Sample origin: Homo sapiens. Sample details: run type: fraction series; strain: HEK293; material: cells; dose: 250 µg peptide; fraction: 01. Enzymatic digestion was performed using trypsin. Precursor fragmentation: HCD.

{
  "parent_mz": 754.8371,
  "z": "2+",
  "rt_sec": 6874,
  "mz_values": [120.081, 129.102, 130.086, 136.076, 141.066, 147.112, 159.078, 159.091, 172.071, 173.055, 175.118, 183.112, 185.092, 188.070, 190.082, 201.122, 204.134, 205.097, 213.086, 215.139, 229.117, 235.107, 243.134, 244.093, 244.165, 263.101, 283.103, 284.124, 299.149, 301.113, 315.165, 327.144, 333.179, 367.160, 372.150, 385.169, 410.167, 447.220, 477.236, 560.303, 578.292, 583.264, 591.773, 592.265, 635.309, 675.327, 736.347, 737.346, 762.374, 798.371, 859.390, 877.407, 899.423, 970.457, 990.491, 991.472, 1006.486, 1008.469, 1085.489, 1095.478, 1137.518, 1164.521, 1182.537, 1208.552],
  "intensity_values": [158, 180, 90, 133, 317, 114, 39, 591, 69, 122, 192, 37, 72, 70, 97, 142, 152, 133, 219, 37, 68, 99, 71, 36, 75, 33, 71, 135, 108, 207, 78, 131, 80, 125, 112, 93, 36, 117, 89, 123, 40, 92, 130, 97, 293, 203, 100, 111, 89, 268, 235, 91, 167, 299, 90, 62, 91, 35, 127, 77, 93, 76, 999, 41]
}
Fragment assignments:
175.118  y1 +R
477.236  y5
578.292  y6 +T
635.309  y7 +G
798.371  y8 +Y
899.423  y9 +T
970.457  y10 +A
1085.489  y11 +D
1182.537  y12 +P
591.773  y12^2
141.066  b1 +[+43.0058]-P
327.144  b2 +W
1164.521  y12-18
583.264  y12-17^2
299.149  a2
185.092  int(PD-28)
213.086  int(PD)
284.124  int(PDA)
385.169  int(PDAT)
136.076  immonium Y
159.091  immonium W
Proposed sequence: [+43.0058]-PWPDATYGTGSASR
Confidence in the match: 0.99
Molecular formula: C65H93N19O23; Theoretical neutral mass: 1507.6692 Da; Precursor mass error: -6.3 ppm; Matched intensity: 52%; Backbone bonds with an ion: 10 of 13; From protein: Thyroid hormone receptor-associated protein 3 (THRAP3, Q9Y2W1); Organism: Homo sapiens; Stretches of unproven order: G10-S13